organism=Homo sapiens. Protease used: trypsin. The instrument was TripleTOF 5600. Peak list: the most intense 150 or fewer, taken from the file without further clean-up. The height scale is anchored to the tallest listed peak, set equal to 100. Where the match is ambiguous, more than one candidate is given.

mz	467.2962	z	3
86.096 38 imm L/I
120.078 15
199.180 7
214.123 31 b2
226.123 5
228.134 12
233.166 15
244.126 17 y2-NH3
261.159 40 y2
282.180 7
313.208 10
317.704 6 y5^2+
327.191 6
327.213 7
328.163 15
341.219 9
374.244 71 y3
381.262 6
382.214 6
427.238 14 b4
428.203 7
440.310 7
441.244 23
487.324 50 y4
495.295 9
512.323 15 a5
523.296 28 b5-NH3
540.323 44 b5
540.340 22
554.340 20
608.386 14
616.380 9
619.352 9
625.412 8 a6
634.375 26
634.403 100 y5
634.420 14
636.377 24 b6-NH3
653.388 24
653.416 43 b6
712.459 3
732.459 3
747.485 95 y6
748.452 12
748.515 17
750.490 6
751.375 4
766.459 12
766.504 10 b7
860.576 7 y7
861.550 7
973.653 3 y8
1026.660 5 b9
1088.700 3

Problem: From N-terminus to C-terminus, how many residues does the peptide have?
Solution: Residues: 12.

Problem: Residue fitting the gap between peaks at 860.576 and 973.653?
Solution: Gap: 113.077 | Match: leucine or isoleucine (L/I) | Residue mass: 113.084

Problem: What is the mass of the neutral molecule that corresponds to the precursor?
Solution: It is 1398.867 Da, since (m/z − 1.00728) × 3 gives that value.

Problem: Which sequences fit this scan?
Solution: VNVNLLIFLLNK (confidence 99%)

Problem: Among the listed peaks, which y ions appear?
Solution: y2, y3, y4, y5, y6, y7 and y8.